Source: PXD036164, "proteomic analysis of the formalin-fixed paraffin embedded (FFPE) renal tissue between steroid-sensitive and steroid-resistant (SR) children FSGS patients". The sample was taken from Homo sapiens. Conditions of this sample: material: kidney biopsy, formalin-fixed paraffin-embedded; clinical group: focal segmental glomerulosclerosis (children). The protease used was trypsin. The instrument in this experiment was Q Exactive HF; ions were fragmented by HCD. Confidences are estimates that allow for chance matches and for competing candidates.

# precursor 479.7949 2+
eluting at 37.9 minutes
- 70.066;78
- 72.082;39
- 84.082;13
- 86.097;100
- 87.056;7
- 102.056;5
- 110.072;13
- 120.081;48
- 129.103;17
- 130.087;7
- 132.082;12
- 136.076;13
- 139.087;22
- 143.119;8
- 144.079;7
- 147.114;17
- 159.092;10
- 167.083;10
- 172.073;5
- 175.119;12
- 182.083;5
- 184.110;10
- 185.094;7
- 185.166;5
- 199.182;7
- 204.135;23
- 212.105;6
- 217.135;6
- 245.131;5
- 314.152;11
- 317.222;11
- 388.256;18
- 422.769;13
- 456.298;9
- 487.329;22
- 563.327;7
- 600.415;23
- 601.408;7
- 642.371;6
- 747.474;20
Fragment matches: 147.114 [y1 +K] | 204.135 [y2 +G] | 317.222 [y3 +L] | 388.256 [y4 +A] | 487.329 [y5 +V] | 600.415 [y6 +L] | 747.474 [y7 +F] | 422.769 [y8++ +P] | 212.105 [b2 +[Carbamidomethyl]-GP] | 642.371 [b6] | 129.103 [y1-H2O] | 130.087 [y1-NH3] | 87.056 [a1] | 184.110 [a2] | 217.135 [int(PF-CO)] | 245.131 [int(PF)] | 70.066 [imm. P] | 72.082 [imm. V] | 84.082 [imm. K-NH3] | 86.097 [imm. L/I] | 120.081 [imm. F]
Peptide matches:
1) [Carbamidomethyl]-GPFLVALGK: probable, 85%
2) none of these: outside chance, 15%
Molecular formula: C46H75N11O11; Precursor error: +10.9 ppm; Intensity explained: 74%; Protein match: PDZ and LIM domain protein 5 (PDLIM5, Q96HC4); Residues: 429-437; Neutral mass: 957.575 Da